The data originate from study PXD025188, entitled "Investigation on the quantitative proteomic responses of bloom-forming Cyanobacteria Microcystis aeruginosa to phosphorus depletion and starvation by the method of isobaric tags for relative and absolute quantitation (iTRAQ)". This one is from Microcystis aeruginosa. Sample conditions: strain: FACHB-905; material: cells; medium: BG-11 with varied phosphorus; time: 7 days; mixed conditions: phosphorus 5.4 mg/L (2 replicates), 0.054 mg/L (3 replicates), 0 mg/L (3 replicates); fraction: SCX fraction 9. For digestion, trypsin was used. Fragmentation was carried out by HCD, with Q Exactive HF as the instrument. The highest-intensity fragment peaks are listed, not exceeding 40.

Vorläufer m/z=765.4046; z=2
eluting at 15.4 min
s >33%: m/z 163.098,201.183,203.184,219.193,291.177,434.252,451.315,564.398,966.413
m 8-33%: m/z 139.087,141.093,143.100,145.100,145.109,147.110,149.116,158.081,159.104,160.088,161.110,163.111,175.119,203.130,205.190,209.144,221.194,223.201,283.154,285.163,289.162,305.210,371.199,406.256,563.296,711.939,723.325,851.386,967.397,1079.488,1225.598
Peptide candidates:
- (itraq8)-EEC(cam)QN(deam)LK(itraq8) | 0.99
Precursor mass error: -4.6 ppm
Share of listed intensity explained: 25%
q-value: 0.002
Protein: Water-soluble carotenoid protein (MAE_18910, B0JWN3)
Residues: 245-251
Taxon: Microcystis aeruginosa
Fragment matches: tag ion 305.210; a_1 406.256; b_1 434.252; y_1 451.315; b_2 563.296; y_2 564.398; b_3 723.325; b_4 851.386; b_5 966.413; b_6 1079.488